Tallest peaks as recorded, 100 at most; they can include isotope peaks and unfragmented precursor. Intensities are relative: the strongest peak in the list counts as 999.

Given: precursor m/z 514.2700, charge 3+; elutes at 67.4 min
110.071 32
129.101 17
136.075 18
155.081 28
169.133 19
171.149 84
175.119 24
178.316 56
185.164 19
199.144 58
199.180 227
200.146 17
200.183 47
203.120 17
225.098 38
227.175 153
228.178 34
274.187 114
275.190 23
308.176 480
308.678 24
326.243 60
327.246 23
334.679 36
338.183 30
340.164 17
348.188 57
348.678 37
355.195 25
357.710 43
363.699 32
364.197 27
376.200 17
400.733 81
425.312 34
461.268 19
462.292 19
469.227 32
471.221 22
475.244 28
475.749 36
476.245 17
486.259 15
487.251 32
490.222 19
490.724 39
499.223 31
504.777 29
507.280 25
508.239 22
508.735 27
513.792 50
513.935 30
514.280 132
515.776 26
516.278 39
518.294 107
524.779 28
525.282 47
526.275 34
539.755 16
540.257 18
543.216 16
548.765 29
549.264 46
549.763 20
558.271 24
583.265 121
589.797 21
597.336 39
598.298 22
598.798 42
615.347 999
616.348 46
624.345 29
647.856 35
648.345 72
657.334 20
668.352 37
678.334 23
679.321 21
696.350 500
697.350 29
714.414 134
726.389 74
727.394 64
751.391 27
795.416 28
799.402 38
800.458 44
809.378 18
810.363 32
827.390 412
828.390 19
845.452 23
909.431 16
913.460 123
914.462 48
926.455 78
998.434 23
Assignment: SHLMNLMVPGLSGGK, probability 99%
Molecular formula: C66H113N19O19S2; Mass error: -1.3 ppm; Residues whose order the peaks leave open: S1-H2, S12-K15
Ions assigned: 110.07 [immonium H], 129.10 [y1-H2O], 155.08 [internal-PG], 225.10 [b2], 308.18 [y7++], 308.68 [y7++ isotope], 338.18 [b3], 340.16 [b6-NH3++], 348.19 [y4], 348.68 [b6++], 355.20 [internal-PGLS], 357.71 [y8++], 461.27 [y5], 469.23 [b4], 518.29 [y6], 583.27 [b5], 597.34 [y7-H2O], 615.35 [y7], 616.35 [y7 isotope], 668.35 [a6], 678.33 [b6-H2O], 679.32 [b6-NH3], 696.35 [b6], 697.35 [b6 isotope], 714.41 [y8], 809.38 [b7-H2O], 810.36 [b7-NH3], 827.39 [b7], 828.39 [b7 isotope], 845.45 [y9], 909.43 [b8-NH3], 926.46 [b8]

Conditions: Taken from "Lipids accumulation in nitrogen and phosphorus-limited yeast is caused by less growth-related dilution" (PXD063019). Species listed for the study: Yarrowia lipolytica and Rhodotorula toruloides. Digest: trypsin. The data were collected using HCD fragmentation.